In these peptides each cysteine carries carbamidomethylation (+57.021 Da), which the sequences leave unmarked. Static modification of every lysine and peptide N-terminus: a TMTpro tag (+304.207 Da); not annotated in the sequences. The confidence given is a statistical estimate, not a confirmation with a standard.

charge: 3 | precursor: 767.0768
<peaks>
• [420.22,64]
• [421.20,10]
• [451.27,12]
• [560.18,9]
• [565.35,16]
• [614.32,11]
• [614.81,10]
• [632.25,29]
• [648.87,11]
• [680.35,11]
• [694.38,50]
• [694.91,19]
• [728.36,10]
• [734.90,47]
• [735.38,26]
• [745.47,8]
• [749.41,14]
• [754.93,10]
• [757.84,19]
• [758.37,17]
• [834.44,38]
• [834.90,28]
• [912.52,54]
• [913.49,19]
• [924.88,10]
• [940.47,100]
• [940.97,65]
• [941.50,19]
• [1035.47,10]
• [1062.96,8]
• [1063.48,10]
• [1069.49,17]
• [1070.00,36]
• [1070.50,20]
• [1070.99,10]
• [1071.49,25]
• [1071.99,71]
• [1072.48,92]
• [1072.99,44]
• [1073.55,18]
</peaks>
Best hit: DPDKYCPSYNK (0.99)
Formula: C84[13C]21H162N18[15N]6O30S
Error: -2.2 ppm
Share of listed intensity explained: 47%
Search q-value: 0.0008
Protein: Abasic site processing protein HMCES (HMCES, Q96FZ2)
Location: 34-44
Neutral mass: 2298.209 Da
Order not shown by the fragments: P2-D3, K4-Y5, P7-S8
Peak identities: 420.22 b1 | 421.20 b1 iso1 | 451.27 y1 | 565.35 y2 | 614.81 b5²⁺ | 632.25 b3 | 694.38 b6²⁺ | 728.36 y3 | 834.44 y8²⁺ | 912.52 y5 | 913.49 y5 iso1 | 924.88 b10²⁺ | 940.47 y10²⁺ | 1072.48 y6

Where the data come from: Sampled organism(s): Homo sapiens. Conditions of this sample: strain: Ramos; material: cells; extract: streptavidin enrichment of probe-labelled proteins (protein-directed ABPP); method: TMT multiplex, MS3, Orbitrap; multiplexed conditions: DMSO or competitors FWG-1A, FWG-1B, FWG-2A, FWG-2B (50 µM, 3 h) followed by alkyne probes FWG-3A, FWG-3B, FWG-4A, FWG-4B (10 µM, 1 h); fraction: 07. The protein sample was treated with trypsin for digestion. Fragmentation used: CID. Fragment masses are of low resolution, good to about 0.5 m/z.